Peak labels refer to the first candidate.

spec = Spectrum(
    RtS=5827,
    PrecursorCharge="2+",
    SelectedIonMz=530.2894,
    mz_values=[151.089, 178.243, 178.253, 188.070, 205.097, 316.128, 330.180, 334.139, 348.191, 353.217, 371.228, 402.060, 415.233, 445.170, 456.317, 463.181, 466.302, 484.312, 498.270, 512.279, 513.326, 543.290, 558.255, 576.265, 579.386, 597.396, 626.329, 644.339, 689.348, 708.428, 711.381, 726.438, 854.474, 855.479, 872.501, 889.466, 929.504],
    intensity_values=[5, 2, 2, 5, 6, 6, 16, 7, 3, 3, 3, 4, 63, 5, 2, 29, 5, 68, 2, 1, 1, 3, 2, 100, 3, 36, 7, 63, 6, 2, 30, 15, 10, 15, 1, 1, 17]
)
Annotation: y(1) +W at 205.097, y(2) +E at 334.139, y(3) +E at 463.181, y(4) +L at 576.265, y(5) +I at 689.348, y(7) +SL at 889.466, b(4) at 371.228, b(5) +I at 484.312, b(6) +L at 597.396, b(7) +E at 726.438, b(8) +E at 855.479, y(2)-18 at 316.128, y(3)-18 at 445.170, y(4)-18 at 558.255, b(4)-18 at 353.217, b(5)-18 at 466.302, b(6)-18 at 579.386, b(7)-18 at 708.428, a(5) at 456.317
Putative peptide: AVSLILEEW
Reliability: 0.99
Modified residues: none | Formula: C50H78N10O15 | Theoretical neutral mass: 1058.5648 Da | Error: -0.5 ppm | Explained intensity: 57% | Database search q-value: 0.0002 | Protein match: Zinc finger protein with KRAB and SCAN domains 1 (ZKSCAN1, P17029) | Protein's organism: Homo sapiens | Neutral mass: 1058.564 Da | Order not shown by the fragments: A1-V2, S3-L4
Looks chimeric with: FSLPAQPLW (2+, m/z 529.79): b(3) at 348.191, y(3) at 415.233, y(4) at 543.290, b(6) at 644.339, y(6) at 711.381, b(8) at 854.474

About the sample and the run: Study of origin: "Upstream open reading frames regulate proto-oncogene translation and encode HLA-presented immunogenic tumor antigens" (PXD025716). The sample is from Homo sapiens. The sample: material: CD34-enriched hematopoietic progenitor cells from mobilized blood; clinical group: benign (no hematological malignancy); extract: HLA class I peptides (W6/32 immunoaffinity); method: nano-LC-MS/MS, Orbitrap Fusion Lumos, CID, positive. Enzyme field: none; sample not digested. These are CID spectra.